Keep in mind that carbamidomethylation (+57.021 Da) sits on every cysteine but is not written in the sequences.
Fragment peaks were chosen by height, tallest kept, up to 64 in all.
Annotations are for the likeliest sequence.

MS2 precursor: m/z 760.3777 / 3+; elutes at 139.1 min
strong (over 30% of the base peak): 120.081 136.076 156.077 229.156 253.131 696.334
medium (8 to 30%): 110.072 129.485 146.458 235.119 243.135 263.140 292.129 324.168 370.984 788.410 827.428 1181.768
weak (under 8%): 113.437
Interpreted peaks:
253.131 y2
136.076 imm. Y
156.077 y1
696.334 b8-H2O
120.081 imm. F
235.119 y2-H2O
788.410 y7
324.168 y3
827.428 b9
243.135 int(LE)
292.129 int(YQ)
110.072 imm. H
Proposed peptide: EAGASLNALLEMYQGFFLAPH
Estimated confidence: 90%
PTMs: none; Chemical formula: C105H155N25O30S; Precursor mass error: +0.9 ppm; Matched intensity: 78%; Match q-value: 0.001; Residues the ladder does not order: E1-L9, L10-Q14, G15-L18

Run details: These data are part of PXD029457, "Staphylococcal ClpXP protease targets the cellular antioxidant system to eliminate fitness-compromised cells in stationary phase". The origin of the sample is Staphylococcus aureus. Protease: trypsin. Run on Orbitrap Fusion Lumos.